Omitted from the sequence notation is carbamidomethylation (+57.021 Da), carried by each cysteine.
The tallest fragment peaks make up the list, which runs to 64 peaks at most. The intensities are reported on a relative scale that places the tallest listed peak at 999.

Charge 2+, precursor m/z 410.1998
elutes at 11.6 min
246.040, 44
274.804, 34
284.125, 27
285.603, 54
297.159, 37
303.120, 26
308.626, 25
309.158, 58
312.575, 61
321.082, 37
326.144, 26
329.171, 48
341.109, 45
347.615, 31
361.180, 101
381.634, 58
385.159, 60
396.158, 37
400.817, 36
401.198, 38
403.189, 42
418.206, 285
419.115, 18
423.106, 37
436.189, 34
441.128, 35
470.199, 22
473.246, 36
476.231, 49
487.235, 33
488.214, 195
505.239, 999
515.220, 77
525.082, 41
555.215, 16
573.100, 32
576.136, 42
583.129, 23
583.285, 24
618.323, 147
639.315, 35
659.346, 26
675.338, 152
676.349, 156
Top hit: GSGLSGGER
Estimated confidence: 99%
Next best: none found
Modified residues: none
Calculated monoisotopic mass: 818.3882 Da
Precursor mass error: -3.9 ppm
Bonds covered: 5 of 8
Marked peaks:
y3 361.180
y4 418.206
y5 505.239
y6 618.323
y7 675.338
y5-NH3 488.214
y7-H2O(2+) 329.171
b4-H2O 297.159
p-H2O(2+) 401.198

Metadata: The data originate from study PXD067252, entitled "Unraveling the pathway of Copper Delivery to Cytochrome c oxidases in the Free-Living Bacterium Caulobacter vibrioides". Sampled organism(s): Caulobacter vibrioides NA1000. Conditions of this sample: strain: NA1000; material: whole cells. Protein cleavage by trypsin. The experiment used timsTOF Pro as its mass spectrometer.